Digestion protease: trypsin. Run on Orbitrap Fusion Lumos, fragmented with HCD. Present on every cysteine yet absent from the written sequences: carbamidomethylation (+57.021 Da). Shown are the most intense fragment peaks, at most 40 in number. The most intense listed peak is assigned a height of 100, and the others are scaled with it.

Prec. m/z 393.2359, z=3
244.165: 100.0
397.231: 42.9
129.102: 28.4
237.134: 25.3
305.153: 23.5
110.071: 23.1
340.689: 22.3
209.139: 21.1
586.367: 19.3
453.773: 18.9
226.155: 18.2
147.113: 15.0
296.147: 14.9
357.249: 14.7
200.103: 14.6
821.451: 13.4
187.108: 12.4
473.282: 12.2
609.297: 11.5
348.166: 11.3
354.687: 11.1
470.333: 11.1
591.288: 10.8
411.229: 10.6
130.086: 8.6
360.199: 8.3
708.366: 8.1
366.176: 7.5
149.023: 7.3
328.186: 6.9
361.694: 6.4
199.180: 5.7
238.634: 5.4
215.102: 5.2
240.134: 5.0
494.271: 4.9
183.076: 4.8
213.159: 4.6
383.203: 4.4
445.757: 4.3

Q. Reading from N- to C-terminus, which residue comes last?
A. That is lysine (K).

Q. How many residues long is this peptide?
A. The peptide has 10 residues.

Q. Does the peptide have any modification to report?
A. No.

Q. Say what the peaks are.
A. [(147.113, "y1 +K"), (244.165, "y2 +P"), (357.249, "y3 +I"), (470.333, "y4 +L"), (237.134, "b2 +HV"), (366.176, "b3 +E"), (494.271, "b4 +K"), (609.297, "b5 +D"), (305.153, "b5^2"), (708.366, "b6 +V"), (354.687, "b6^2"), (821.451, "b7 +L"), (411.229, "b7^2"), (129.102, "y1-H2O"), (130.086, "y1-NH3"), (226.155, "y2-H2O"), (348.166, "b3-H2O"), (238.634, "b4-H2O^2"), (591.288, "b5-H2O"), (296.147, "b5-H2O^2"), (209.139, "a2"), (187.108, "internal DV-CO"), (213.159, "internal VL"), (215.102, "internal DV"), (328.186, "internal DVL"), (110.071, "Imm-H")]

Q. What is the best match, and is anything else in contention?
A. HVEKDVLIPK (confident)